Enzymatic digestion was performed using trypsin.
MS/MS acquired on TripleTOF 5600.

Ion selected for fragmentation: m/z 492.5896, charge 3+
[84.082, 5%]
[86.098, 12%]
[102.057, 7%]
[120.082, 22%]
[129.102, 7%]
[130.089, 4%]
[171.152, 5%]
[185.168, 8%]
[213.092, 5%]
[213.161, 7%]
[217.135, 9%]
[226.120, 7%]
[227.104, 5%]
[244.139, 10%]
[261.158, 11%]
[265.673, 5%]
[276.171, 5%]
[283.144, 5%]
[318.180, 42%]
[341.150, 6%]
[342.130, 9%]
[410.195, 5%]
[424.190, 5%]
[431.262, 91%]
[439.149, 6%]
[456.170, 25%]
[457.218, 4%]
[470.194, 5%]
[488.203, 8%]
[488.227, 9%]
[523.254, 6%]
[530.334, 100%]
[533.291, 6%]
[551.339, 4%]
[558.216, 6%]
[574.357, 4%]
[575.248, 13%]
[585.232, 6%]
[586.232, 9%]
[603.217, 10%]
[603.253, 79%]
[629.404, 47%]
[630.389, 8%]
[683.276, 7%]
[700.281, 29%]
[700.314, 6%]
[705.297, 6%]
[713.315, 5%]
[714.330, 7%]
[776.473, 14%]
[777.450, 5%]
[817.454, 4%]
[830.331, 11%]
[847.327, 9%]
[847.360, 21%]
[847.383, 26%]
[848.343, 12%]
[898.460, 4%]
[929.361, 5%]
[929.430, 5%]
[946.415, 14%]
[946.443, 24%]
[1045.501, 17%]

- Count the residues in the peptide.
  Peptide length = 13 residues.

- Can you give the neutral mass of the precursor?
  In daltons, 1474.747, from (m/z − 1.00728) × 3.

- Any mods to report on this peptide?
  The answer is no.

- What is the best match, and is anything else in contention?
  #1 DPENFPFVVLGNK [98%]

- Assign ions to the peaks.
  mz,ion
530.334,y5
431.262,y4
603.253,b5
629.404,y6
318.180,y3
700.281,b6
456.170,b4
946.443,b8
120.082,imm(F)
847.360,b7
1045.501,b9
776.473,y7
575.248,a5
86.098,imm(L/I)
261.158,y2
830.331,b7-NH3
342.130,b3
185.168,internal-VL-CO
213.161,internal-VL
102.057,imm(E)
129.102,y1-H2O
683.276,b6-NH3
341.150,internal-PEN
585.232,b5-H2O
439.149,b4-NH3
227.104,internal-PE
84.082,imm(K-NH3)
213.092,b2
265.673,y5++
130.089,y1-NH3

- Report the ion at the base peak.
  The signal at m/z 530.334 corresponds to y5, namely the last 5 residues (VLGNK), charge 1+.

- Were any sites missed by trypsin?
  No site was missed.

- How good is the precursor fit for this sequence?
  We calculate m/z 492.5892, so the error is +0.9 ppm.